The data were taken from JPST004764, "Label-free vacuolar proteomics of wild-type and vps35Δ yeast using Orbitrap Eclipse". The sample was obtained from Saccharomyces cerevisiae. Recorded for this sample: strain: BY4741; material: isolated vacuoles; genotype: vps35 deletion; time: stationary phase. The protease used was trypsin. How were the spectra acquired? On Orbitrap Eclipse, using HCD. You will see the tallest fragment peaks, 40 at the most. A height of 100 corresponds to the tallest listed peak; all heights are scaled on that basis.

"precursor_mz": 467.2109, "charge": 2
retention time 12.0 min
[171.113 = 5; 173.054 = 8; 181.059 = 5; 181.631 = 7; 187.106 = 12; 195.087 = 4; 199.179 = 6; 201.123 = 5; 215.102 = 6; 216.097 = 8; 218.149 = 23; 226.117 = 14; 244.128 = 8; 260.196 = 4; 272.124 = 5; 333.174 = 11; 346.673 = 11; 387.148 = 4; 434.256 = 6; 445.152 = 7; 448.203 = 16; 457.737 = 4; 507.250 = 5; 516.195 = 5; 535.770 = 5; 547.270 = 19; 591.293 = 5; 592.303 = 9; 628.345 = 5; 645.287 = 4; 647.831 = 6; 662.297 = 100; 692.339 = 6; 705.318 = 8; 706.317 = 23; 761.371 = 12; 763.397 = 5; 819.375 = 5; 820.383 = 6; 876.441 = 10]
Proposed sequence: N[+0.9840]GVDVDDAK (0.90)
Modified residues: deamidation on N1; Elemental formula: C37H60N10O18; Monoisotopic mass: 932.4087 Da; From protein: Meiotic sister chromatid recombination protein 1 (MSC1, Q03104); Location: 124-132; Protein's organism: Saccharomyces cerevisiae; Observed mass: 932.407 Da; Stretches of unproven order: N1-G2, A8-K9
Identified fragments:
[171.113 = 5 = unknown; 173.054 = 8 = b2; 181.059 = 5 = unknown; 181.631 = 7 = unknown; 187.106 = 12 = int. VD-CO; 195.087 = 4 = unknown; 199.179 = 6 = unknown; 201.123 = 5 = y2-NH3; 215.102 = 6 = int. VD; 216.097 = 8 = unknown; 218.149 = 23 = y2; 226.117 = 14 = unknown; 244.128 = 8 = a3; 260.196 = 4 = unknown; 272.124 = 5 = b3; 333.174 = 11 = y3; 346.673 = 11 = unknown; 387.148 = 4 = b4; 434.256 = 6 = unknown; 445.152 = 7 = int. DVDD; 448.203 = 16 = y4; 457.737 = 4 = unknown; 507.250 = 5 = unknown; 516.195 = 5 = unknown; 535.770 = 5 = unknown; 547.270 = 19 = y5; 591.293 = 5 = unknown; 592.303 = 9 = unknown; 628.345 = 5 = unknown; 645.287 = 4 = unknown; 647.831 = 6 = unknown; 662.297 = 100 = y6; 692.339 = 6 = unknown; 705.318 = 8 = unknown; 706.317 = 23 = unknown; 761.371 = 12 = y7; 763.397 = 5 = unknown; 819.375 = 5 = unknown; 820.383 = 6 = unknown; 876.441 = 10 = unknown]